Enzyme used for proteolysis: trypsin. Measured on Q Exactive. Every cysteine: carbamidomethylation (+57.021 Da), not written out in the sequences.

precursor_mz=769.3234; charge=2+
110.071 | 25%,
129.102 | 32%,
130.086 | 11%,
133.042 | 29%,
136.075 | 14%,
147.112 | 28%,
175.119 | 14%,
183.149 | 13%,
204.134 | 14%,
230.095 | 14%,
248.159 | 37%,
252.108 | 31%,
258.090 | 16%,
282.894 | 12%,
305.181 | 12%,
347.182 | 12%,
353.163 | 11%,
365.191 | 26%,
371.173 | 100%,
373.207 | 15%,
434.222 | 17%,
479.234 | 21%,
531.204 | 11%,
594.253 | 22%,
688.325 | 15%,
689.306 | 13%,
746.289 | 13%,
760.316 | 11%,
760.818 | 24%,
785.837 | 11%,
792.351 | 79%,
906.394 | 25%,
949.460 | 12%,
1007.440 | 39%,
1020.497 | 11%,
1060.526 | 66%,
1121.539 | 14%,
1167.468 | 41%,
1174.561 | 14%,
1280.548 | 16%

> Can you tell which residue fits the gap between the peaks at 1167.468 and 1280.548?
Spacing 113.080 -> leucine or isoleucine (L/I), residue mass 113.084.

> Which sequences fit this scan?
CPLCTNPTCGETK
Confidence: very high

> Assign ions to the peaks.
y1-H2O 129.102
y1-NH3 130.086
a1 133.042
y1 147.112
a2 230.095
y2 248.159
b2 258.090
b3-H2O 353.163
b3 371.173
y4 434.222
b4 531.204
y5 594.253
y12^2+ 689.306
b6 746.289
parent-H2O^2+ 760.316
y7 792.351
y8 906.394
y9 1007.440
y10 1167.468
y11 1280.548

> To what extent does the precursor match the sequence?
Computed m/z 769.3258, giving -3.1 ppm error.

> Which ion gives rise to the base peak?
m/z 371.173 is b3: the first 3 residues (CPL), charge 1+.

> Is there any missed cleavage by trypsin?
No missed cleavages.